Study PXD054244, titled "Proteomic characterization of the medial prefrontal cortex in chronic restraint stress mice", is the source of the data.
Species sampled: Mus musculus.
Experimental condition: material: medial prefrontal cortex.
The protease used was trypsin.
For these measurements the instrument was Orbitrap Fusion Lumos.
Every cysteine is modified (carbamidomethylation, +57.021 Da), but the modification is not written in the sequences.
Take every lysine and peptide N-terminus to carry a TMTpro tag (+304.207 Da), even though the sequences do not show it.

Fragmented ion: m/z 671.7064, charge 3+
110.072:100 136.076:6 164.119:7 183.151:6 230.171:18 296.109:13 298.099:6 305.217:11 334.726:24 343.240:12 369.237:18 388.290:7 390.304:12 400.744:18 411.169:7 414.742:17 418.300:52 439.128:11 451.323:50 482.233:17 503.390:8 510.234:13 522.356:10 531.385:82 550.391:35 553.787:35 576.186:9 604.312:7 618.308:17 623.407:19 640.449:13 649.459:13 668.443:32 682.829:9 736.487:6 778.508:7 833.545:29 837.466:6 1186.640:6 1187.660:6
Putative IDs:
1) LIHCYDEEVVK (confident)
Modifications: only the fixed ones
Theoretical neutral mass: 2012.0898 Da
Precursor mass error: +3.8 ppm
Share of listed intensity explained: 71%
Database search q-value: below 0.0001
Observed mass: 2012.097 Da
Ion assignments: [(110.072, "Imm-H"), (136.076, "Imm-Y"), (298.099, "int(HC)"), (305.217, "tag ion"), (334.726, "b(3)^2"), (390.304, "a(1)"), (414.742, "b(4)^2"), (418.300, "b(1)"), (439.128, "int(CYD)"), (451.323, "y(1)"), (503.390, "a(2)"), (531.385, "b(2)"), (550.391, "y(2)"), (553.787, "b(6)^2"), (576.186, "int(HCYD)"), (618.308, "b(7)^2"), (640.449, "a(3)"), (649.459, "y(3)"), (668.443, "b(3)"), (682.829, "b(8)^2"), (778.508, "y(4)")]